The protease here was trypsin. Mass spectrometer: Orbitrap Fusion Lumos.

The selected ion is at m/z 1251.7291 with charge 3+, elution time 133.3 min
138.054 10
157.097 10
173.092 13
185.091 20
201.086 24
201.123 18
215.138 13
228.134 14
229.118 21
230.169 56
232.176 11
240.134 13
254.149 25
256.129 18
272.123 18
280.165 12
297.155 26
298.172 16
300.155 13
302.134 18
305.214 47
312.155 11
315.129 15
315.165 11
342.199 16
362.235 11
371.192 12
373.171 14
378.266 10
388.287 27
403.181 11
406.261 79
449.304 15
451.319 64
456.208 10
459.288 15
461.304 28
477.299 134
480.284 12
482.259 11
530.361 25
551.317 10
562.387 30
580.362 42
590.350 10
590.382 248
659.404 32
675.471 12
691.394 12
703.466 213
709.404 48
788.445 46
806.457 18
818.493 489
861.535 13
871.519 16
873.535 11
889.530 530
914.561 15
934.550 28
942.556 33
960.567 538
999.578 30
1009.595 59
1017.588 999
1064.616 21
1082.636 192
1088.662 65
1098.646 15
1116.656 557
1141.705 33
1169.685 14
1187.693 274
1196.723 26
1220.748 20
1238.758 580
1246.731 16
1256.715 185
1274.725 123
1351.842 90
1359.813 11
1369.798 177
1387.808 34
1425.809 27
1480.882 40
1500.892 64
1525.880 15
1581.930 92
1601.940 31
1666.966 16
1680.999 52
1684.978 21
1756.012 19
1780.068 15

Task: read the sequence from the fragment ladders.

A precursor at m/z 1251.7291 with charge 3+ means a neutral mass of 3752.165 Da.

In the y series, reading runs from the C-terminus and begins at water plus a proton (19.018):
y1 451.319: +432.301 = K(+304.21)
y2 580.362: +129.043 = E
y3 709.404: +129.042 = E
y4 1141.705: +432.301 = K(+304.21)
y5 1238.758: +97.053 = P
y6 1351.842: +113.084 = L/I
y7 1480.882: +129.040 = E
y8 1581.930: +101.048 = T
y9 1680.999: +99.069 = V
y10 1780.068: +99.069 = V
From the last y ion up to MH+: 1973.10 = an open gap

Stepping through the b ions from the N-terminus, beginning from a proton (1.007):
b1 406.261: +405.254 = T with the terminal +304.21
b2 477.299: +71.038 = A
b3 590.382: +113.083 = L/I
b4 703.466: +113.084 = L/I
b5 818.493: +115.027 = D
b6 889.530: +71.037 = A
b7 960.567: +71.037 = A
b8 1017.588: +57.021 = G
b9 1116.656: +99.068 = V
b10 1187.693: +71.037 = A
b11 1274.725: +87.032 = S
b12 1387.808: +113.083 = L/I
b13 1500.892: +113.084 = L/I
b14 1601.940: +101.048 = T

Given the precursor mass, the b ion at 1601.940 and the y ion at 1780.068 break bonds that are 372.17 apart: maybe W + W

These singly charged ions give only part of the sequence: (tmtpro)-TALLDAAGVASLLT(372.17 Da)VVTELPK(tmtpro)EEK(tmtpro). Leu and Ile weigh the same, so both are written L.

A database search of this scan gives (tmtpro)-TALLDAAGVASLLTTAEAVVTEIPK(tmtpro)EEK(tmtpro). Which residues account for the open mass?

- TAEA: calculated 372.164, observed 372.17
Its calculated mass is 3752.164 Da, and the precursor gives 3752.165.

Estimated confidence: 0.99
Matched peaks: 157.097 (int(GV)); 173.092 (int(TA)); 201.086 (int(AE)); 201.123 (int(SL)); 215.138 (int(LT)); 228.134 (int(AGV)); 229.118 (int(LD)); 272.123 (int(AEA)); 300.155 (int(LDA)); 302.134 (int(TAE)); 305.214 (intact tag); 315.129 (int(DAAG)); 315.165 (int(GVAS)); 342.199 (int(LLD)); 371.192 (int(LDAA)); 373.171 (int(TAEA)); 378.266 (a1); 403.181 (int(TTAE)); 406.261 (b1); 449.304 (a2); 451.319 (y1); 459.288 (b2-H2O); 477.299 (b2); 530.361 (int(PK(tmtpro))); 562.387 (a3); 580.362 (y2); 590.382 (b3); 659.404 (int(PK(tmtpro)E)); 675.471 (a4); 691.394 (y3-H2O); 703.466 (b4); 709.404 (y3); 788.445 (int(PK(tmtpro)EE)); 818.493 (b5); 861.535 (a6); 871.519 (b6-H2O); 889.530 (b6); 942.556 (b7-H2O); 960.567 (b7); 999.578 (b8-H2O); 1017.588 (b8); 1088.662 (a9); 1098.646 (b9-H2O); 1116.656 (b9); 1141.705 (y4); 1169.685 (b10-H2O); 1187.693 (b10); 1220.748 (y5-H2O); 1238.758 (y5); 1246.731 (a11); 1256.715 (b11-H2O); 1274.725 (b11); 1351.842 (y6); 1359.813 (a12); 1369.798 (b12-H2O); 1387.808 (b12); 1480.882 (y7); 1500.892 (b13); 1581.930 (y8); 1601.940 (b14); 1680.999 (y9); 1684.978 (b15-H2O); 1756.012 (b16-H2O); 1780.068 (y10)